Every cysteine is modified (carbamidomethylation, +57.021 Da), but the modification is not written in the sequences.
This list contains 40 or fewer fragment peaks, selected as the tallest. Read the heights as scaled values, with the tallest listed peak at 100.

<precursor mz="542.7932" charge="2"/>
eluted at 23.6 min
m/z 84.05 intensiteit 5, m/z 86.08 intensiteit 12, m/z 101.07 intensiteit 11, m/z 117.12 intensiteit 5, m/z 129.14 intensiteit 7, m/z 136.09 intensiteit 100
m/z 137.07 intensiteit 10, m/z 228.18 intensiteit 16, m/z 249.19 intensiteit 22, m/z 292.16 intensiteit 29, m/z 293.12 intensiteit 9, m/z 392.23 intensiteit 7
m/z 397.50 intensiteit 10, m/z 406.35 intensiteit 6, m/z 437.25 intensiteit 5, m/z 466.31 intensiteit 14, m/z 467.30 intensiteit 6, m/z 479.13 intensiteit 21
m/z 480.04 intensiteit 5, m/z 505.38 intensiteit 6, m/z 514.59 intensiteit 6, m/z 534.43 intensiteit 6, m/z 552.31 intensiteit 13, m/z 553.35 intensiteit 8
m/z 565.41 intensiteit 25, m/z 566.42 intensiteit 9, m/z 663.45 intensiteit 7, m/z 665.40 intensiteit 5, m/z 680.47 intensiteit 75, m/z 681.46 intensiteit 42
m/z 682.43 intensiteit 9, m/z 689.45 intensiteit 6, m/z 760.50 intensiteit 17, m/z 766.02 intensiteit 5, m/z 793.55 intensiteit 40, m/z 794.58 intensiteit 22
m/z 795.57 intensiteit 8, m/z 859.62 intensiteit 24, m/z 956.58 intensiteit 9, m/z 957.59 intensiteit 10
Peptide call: GAYIDVYRK (confidence 99%)
Molecular formula: C50H77N13O14; Calculated monoisotopic mass: 1083.5713 Da; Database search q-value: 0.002; Protein's organism: Toxoplasma gondii; Measured neutral mass: 1083.572 Da; Order taken from the database: Y7-K9
Annotation:
| m/z | ion |
|---|---|
| 136.09 | Y immonium |
| 680.47 | y5 |
| 681.46 | y5 isotope |
| 793.55 | y6 |
| 292.16 | b3 |
| 565.41 | y4 |
| 794.58 | y6 isotope |
| 479.13 | y7²⁺ |
| 466.31 | y3 |
| 86.08 | L/I immonium |
| 101.07 | a2 |
| 397.50 | y6²⁺ |
| 566.42 | y4 isotope |
| 956.58 | y7 |
| 663.45 | y5-NH3 |
| 467.30 | y3 isotope |
| 505.38 | y8-H2O²⁺ |
| 514.59 | y8²⁺ |

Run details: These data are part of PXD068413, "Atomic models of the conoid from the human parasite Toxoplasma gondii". The sample material stems from Toxoplasma gondii. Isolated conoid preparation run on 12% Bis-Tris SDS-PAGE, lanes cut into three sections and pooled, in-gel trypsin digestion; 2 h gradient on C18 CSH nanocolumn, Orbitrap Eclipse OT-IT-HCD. The digest was prepared with trypsin. Tandem mass spectra were obtained on Orbitrap Eclipse. The fragment scans are low resolution (about ±0.5 m/z).